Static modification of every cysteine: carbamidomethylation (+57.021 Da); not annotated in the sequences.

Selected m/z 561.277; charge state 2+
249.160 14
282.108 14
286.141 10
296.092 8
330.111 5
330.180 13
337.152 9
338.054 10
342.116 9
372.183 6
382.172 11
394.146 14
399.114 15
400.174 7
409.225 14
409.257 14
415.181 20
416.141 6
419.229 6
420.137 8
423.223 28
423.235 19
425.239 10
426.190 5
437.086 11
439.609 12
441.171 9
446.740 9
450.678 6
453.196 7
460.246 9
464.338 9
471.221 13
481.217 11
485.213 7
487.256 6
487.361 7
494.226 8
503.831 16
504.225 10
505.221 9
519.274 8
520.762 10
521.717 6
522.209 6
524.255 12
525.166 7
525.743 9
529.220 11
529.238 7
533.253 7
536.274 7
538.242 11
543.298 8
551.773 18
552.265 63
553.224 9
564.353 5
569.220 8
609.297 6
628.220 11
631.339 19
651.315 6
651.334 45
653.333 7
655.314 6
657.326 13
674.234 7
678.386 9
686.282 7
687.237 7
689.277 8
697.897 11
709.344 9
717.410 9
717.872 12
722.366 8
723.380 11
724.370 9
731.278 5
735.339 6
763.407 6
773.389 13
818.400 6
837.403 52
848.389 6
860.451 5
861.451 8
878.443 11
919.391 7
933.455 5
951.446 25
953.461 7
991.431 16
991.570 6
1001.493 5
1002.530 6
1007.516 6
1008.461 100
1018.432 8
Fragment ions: 423.223 y3 +FEK, 552.265 y4 +E, 651.334 y5 +V, 722.366 y6 +A, 837.403 y7 +D, 951.446 y8 +N, 1008.461 y9 +G, 471.221 b5, 991.431 y9-NH3, 382.172 b4-H2O, 286.141 int DAV, 415.181 int DAVE
Rank 1: LGNDAVEFEK (prob. 0.99)
Elemental formula: C49H76N12O18
Calculated monoisotopic mass: 1120.5401 Da
Explained intensity: 33%
Taxon: Caulobacter vibrioides
Measured neutral mass: 1120.539 Da

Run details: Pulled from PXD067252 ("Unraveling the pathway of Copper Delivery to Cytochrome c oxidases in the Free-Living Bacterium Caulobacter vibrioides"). organism=Caulobacter vibrioides NA1000. Conditions of this sample: strain: NA1000; material: whole cells. The proteins underwent trypsin digestion. Mass spectrometer: timsTOF Pro.